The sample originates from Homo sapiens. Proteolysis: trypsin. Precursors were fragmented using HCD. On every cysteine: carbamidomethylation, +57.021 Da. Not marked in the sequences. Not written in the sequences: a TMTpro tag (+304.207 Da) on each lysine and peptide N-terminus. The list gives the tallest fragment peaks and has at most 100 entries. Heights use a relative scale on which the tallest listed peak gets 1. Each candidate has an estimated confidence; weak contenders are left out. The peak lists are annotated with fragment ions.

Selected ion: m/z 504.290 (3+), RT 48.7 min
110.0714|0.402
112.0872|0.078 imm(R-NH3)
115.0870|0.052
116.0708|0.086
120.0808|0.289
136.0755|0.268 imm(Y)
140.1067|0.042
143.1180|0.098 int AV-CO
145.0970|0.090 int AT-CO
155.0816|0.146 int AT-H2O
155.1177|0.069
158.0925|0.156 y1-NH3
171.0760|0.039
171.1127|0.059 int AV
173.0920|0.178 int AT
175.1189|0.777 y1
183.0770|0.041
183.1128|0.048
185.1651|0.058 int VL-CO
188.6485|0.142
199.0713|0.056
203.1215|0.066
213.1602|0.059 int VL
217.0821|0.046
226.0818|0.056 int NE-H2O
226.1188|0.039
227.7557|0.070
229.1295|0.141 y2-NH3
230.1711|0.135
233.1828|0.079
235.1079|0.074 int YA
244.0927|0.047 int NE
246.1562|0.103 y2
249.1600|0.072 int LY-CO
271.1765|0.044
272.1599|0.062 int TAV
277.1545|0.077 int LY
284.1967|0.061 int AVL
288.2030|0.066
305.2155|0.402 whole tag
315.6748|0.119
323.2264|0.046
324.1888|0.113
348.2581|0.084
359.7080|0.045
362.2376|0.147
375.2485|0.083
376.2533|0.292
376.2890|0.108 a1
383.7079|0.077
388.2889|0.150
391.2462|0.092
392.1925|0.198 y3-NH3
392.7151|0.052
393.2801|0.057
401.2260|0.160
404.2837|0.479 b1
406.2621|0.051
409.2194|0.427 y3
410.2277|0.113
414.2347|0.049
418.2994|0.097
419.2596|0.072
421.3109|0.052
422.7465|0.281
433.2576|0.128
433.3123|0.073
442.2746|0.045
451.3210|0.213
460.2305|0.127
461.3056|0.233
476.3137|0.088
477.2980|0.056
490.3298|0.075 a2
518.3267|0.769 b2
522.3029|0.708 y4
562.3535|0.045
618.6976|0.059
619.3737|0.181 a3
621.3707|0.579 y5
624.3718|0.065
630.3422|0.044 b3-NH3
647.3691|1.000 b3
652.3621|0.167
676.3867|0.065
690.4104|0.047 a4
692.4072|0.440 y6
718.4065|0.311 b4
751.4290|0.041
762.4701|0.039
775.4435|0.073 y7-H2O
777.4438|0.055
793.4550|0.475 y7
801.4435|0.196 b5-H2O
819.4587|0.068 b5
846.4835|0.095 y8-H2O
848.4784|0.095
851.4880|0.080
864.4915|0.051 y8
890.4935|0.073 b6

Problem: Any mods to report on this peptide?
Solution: No modifications to list.

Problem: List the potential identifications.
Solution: VNEATAVLYAR (high)

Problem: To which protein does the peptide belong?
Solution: Zinc finger ZZ-type and EF-hand domain-containing protein 1 (ZZEF1, O43149), residues 2610 to 2620.